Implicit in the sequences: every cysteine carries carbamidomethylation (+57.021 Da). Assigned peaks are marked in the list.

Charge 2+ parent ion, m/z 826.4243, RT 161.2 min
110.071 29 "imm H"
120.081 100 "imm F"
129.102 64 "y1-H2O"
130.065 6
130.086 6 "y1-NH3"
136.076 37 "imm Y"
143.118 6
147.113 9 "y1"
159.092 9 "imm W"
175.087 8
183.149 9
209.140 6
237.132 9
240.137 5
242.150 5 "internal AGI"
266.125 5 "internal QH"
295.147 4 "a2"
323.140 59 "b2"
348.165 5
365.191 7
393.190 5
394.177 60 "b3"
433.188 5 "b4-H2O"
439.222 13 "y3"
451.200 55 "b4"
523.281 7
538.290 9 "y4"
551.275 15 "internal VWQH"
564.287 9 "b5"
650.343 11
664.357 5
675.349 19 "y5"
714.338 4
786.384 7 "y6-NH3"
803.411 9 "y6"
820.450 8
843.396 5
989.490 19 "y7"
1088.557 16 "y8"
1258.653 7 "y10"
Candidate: [Formyl]-FFAGIVWQHVYEK - fairly confident
Modified residues: formylation on the N-terminus; Elemental formula: C82H110N18O19; Monoisotopic mass: 1650.8195 Da; Matched intensity: 84%; Cleavages seen: 10 of 12; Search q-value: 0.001; Species: Homo sapiens; Neutral mass: 1650.834 Da

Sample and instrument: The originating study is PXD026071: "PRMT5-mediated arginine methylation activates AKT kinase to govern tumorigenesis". This one is from Homo sapiens. Conditions of this sample: strain: HEK293T; material: cells; genotype: HA-AKT1 overexpression; time: 48 h post transfection; extract: HA immunoprecipitation, AKT1 gel band. The protease here was trypsin. Tandem mass spectra were obtained on Orbitrap Fusion Lumos by means of HCD fragmentation.